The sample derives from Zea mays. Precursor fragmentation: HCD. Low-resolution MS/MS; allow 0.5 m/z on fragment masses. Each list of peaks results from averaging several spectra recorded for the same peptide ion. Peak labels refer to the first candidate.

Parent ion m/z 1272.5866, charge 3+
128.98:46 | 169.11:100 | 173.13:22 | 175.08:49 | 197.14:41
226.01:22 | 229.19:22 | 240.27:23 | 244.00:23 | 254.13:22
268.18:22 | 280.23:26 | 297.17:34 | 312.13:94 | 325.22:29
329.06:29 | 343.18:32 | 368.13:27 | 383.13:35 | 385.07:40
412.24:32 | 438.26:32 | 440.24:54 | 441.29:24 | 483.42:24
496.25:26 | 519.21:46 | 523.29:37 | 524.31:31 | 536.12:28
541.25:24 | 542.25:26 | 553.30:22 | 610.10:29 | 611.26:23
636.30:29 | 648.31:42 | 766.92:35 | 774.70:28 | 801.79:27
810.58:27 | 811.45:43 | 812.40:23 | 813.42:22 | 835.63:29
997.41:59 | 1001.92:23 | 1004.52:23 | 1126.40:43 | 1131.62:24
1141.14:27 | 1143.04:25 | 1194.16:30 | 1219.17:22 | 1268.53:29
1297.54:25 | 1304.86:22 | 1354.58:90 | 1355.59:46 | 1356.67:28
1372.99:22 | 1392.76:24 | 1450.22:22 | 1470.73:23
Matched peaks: {"b2": 128.98, "y1": 175.08, "b4": 297.17, "y4": 519.21, "y5": 648.31, "y6": 811.45, "y6 isotope": 812.40, "y7": 997.41, "y8": 1126.40, "y30^3": 1141.14, "y21^2": 1268.53}
Candidate peptides:
1) AGAPVDQTIATLAAHLEQGDC(+57.02)IIDGGN(+0.98)EWYENTER (0.55)
2) AGAPVDQTIATLAAHLEQ(+0.98)GDC(+57.02)IIDGGNEWYENTER (0.30)
3) AGAPVDQ(+0.98)TIATLAAHLEQGDC(+57.02)IIDGGNEWYENTER (0.05)